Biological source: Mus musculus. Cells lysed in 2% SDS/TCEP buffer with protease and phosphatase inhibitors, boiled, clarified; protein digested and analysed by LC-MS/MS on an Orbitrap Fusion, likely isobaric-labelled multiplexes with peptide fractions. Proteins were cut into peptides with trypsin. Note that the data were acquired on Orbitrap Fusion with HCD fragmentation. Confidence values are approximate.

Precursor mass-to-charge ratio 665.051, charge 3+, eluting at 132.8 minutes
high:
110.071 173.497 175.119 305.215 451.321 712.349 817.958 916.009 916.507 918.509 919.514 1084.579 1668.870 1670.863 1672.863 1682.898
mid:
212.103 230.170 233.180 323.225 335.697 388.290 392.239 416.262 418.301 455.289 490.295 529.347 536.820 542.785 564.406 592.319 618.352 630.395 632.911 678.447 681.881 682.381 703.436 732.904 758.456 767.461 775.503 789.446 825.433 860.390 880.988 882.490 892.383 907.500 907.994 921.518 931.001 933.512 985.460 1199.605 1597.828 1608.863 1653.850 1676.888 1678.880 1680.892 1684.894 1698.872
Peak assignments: 1084.579 is y9, 175.119 is y1, 817.958 is b9^2, 305.215 is cleaved tag, 455.289 is b3^2, 682.381 is b6^2, 732.904 is b7^2, 536.820 is b4^2, 758.456 is y7, 921.518 is y8, 416.262 is y4, 630.395 is y6, 1199.605 is y10, 618.352 is b5^2, 789.446 is b8^2, 529.347 is y5
First choice: (+304.21)-GK(+304.21)DYYQTLGLAR
Match confidence: 0.99
Other candidates: none
Modifications: a TMTpro tag on the N-terminus and a TMTpro tag on K2
Monoisotopic mass: 1992.1290 Da
Intensity explained: 25%
Cleavages seen: 9 of 11
Protein match: DnaJ homolog subfamily B member 1 (Dnajb1, Q9QYJ3)
Residues: 2-13
Protein's organism: Mus musculus
Residues whose order the peaks leave open: G1-K2, L10-A11